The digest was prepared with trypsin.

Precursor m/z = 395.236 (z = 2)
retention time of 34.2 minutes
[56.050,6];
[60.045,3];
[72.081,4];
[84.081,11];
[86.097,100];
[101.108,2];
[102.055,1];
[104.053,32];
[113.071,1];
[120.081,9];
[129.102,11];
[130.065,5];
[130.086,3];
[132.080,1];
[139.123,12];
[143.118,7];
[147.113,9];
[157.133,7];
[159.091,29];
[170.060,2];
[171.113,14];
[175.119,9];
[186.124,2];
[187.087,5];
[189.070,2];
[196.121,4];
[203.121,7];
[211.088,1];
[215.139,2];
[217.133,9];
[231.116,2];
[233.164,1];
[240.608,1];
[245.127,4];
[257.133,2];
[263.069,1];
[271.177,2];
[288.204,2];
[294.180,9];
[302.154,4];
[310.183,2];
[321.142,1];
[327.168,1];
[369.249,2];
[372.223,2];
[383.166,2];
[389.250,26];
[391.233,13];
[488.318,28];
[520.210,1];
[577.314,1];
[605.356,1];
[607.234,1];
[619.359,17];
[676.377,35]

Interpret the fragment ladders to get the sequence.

Taking the precursor at m/z 395.236 with its charge of 2+, we get a neutral mass of 788.457 Da.

The y ladder begins at 19.018 (water plus a proton) and is read from the C-terminus:
y1 175.119: +156.101 = R
y2 288.204: +113.085 = L/I
y3 389.250: +101.046 = T
y4 488.318: +99.068 = V
y5 619.359: +131.041 = M
y6 676.377: +57.018 = G
MH+ minus the last y ion: 113.09 = L/I

Reading from the N-terminal end, the b series starts at a proton (1.007):
b2 171.113: +170.106 = a gap, perhaps A + V, or G + L/I
b3 302.154: +131.041 = M

LGMVTIR is the matched peptide, and its calculated mass is 788.458 Da. The steps do not tell L from I, so the letters chosen there are not shown by the ladders.

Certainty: firm
Peak identities: imm. V at 72.081 | imm. L/I at 86.097 | imm. M at 104.053 | a2 at 143.118 | b2 at 171.113 | y1 at 175.119 | int(GM) at 189.070 | int(MV-CO) at 203.121 | int(TI) at 215.139 | int(MV) at 231.116 | y2-NH3 at 271.177 | y2 at 288.204 | b3 at 302.154 | y5++ at 310.183 | y3-NH3 at 372.223 | y3 at 389.250 | y4 at 488.318 | y5 at 619.359 | y6 at 676.377